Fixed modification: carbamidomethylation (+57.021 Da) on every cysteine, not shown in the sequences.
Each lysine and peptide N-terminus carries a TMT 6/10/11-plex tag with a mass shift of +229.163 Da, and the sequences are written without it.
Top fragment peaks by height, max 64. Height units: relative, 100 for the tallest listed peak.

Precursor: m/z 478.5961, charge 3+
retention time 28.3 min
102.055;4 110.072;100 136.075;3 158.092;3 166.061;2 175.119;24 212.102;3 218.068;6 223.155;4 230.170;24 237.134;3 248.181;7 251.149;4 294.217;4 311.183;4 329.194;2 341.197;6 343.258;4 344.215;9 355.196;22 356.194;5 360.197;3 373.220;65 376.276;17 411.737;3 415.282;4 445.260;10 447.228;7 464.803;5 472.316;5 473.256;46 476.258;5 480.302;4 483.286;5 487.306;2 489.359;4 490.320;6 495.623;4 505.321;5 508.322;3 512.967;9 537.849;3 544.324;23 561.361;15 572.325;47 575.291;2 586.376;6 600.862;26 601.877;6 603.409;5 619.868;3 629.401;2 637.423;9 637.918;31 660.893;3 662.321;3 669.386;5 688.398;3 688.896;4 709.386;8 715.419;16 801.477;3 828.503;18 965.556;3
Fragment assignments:
y1-NH3	158.092
y1	175.119
whole tag	230.170
b1	343.258
y3	360.197
y4	447.228
b2-H2O	472.316
b2	490.320
b3	561.361
y5	575.291
y6	662.321
Call: LFAPNSQSGQR (prob. 90%)
Calculated mass: 1432.7626 Da
Precursor error: +2.7 ppm
Explained intensity: 14%
Bond coverage: 8 of 10
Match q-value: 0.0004
Protein match: Inositol polyphosphate 5-phosphatase OCRL (Ocrl, D3ZGS3)
Location: 210-220
Neutral mass: 1432.766 Da
Order not shown by the fragments: P4-N5, G9-Q10

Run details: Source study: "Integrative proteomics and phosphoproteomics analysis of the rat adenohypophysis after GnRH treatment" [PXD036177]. The sample was taken from Rattus norvegicus. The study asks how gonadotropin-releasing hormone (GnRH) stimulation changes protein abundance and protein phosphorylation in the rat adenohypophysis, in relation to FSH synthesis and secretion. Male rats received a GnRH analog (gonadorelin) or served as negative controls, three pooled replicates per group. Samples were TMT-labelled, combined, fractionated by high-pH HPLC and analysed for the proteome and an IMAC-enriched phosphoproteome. Conditions of this sample: material: adenohypophysis; multiplexed conditions: negative control and GnRH (gonadorelin) treated. The protein sample was treated with trypsin for digestion. Acquisition: HCD on Q Exactive HF.